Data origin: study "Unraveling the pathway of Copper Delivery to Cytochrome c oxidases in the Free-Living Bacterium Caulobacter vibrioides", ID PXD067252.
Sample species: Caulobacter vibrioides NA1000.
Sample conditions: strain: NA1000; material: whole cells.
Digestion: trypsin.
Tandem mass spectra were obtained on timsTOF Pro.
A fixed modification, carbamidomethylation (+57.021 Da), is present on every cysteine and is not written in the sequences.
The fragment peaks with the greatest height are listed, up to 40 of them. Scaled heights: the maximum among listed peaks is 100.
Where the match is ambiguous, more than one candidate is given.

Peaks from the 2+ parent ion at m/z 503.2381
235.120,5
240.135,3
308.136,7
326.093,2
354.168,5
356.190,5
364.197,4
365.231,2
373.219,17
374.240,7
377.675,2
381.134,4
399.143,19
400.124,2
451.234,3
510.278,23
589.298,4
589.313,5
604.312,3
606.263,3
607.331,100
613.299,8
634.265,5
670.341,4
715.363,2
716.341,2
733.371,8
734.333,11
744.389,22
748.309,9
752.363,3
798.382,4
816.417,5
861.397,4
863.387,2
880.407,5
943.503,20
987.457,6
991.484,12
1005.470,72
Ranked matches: {"TCHPHPTR": "99%"}
Modifications: only the fixed ones
Calculated monoisotopic mass: 1004.4610 Da
Precursor mass error: +0.6 ppm
Explained intensity: 62%
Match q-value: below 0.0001
From protein: Dihydrolipoyl dehydrogenase (CCNA_00346, A0A0H3C3C8)
Position in protein: 441-448
Protein's organism: Caulobacter vibrioides
Residues the ladder does not order: T1-C2, P6-R8
Fragment ions:
235.12	int HP
356.19	y3-NH3
373.22	y3
381.13	b3-H2O
399.14	b3
510.28	y4
607.33	y5
744.39	y6
1005.47	precursor